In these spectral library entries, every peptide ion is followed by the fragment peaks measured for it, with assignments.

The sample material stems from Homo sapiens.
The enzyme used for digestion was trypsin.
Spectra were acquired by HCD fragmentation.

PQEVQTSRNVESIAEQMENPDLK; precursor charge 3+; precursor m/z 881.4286
```text
115.087   25
120.081   29
129.102   36 y1-H2O
130.087   18 y1-NH3
147.113   31 y1
167.019   9
169.097   9
198.123   14 a2
201.123   7 internal SI
215.139   20
226.118   55 b2
242.150   9
258.108   7 internal QE
260.196   42 y2
294.180   8
329.145   10 internal AEQ
355.159   43 b3
425.148   9
454.227   8 b4
472.276   48 y4
526.193   8
556.292   15
570.290   27 b10^2
586.317   20 y5
610.298   18
610.800   19
634.812   21 b11^2
669.326   28 b12-H2O^2
669.827   29 b12-NH3^2
678.332   42 b12^2
715.358   20 y6
721.372   7
725.862   7 b13-H2O^2
770.391   8 b14^2
825.733   8
834.907   7 b15^2
835.409   22
846.400   30 y7
864.398   7
870.412   8
872.895   78
873.397   100
876.081   24
898.944   8 b16^2
900.426   8
957.433   17 y8-NH3
973.179   9
974.466   19 y8
1031.996   7
1086.500   19 y19-NH3^2
1095.021   20 y19^2
1103.495   30 y9
1136.538   7
1145.052   17
1174.546   41 y10
1209.098   38 y21^2
1209.579   43
1219.597   52
1273.109   8 y22^2
1320.625   21
1375.648   7
1468.709   8
1521.666   7
2703.556   20
```
Match confidence: 99%

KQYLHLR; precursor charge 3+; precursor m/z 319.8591
```text
110.072   77 imm H
120.081   9
124.049   5
129.103   18
136.076   15 imm Y
166.965   8
168.691   7
175.119   57 y1
213.135   44 y3^2
220.667   6
240.133   16 b2-NH3
246.125   7
247.107   29
264.133   13
269.675   14 y4^2
271.176   9 y2-NH3
288.203   100 y2
314.183   76 precursor-NH3^3
403.200   17 b3-NH3
406.233   75
406.726   62 y6-NH3^2
425.263   85 y3
437.249   9
508.256   11
525.036   8
538.346   52 y4
701.425   10
714.498   10
```
Match confidence: 98%

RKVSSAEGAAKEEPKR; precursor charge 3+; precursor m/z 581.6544
```text
102.056   8 imm E
110.071   4
112.087   4 imm R-NH3
115.087   11 internal AA-CO
129.066   4 internal GA
129.102   100
137.116   35
143.081   7 internal AA
157.108   7 y1-H2O
169.097   5
175.119   46 y1
200.139   10 internal AK
201.087   2 internal AE
226.155   12 internal PK
240.134   2 internal KE-H2O
258.145   7 internal KE
301.193   5
385.214   4 y6-NH3^2
393.727   18 y6^2
400.217   2 internal AAKE
400.266   29 y3
408.222   6 b8^2
421.231   4
429.244   16 y7^2
429.744   16 y7^2 13C
434.735   5 b9-H2O^2
443.738   9 b9^2
464.767   4 y8^2
465.264   6
470.254   4 b10-H2O^2
479.260   4 b10^2
493.275   23 y9^2
529.309   21 y4
536.302   5
543.303   9 b11^2
569.967   6
570.326   15
570.583   6
575.651   21 precursor-H2O^3
575.977   27 precursor-NH3^3
598.821   7 b12-H2O^2
607.831   10 b12^2
629.373   8 b6
640.341   5 y5-H2O
658.351   54 y5
672.348   14 b13^2
714.882   6
730.409   6
749.392   4
749.887   5
758.403   41
758.896   14
784.926   12 b15^2
786.448   26 y6
793.923   4 y15^2
807.931   13
815.437   7 b8
857.486   19 y7
858.478   16 a9
886.473   16 b9
928.518   4 y8
929.515   12 a10
957.509   23 b10
985.549   8 y9
```
Match confidence: 99%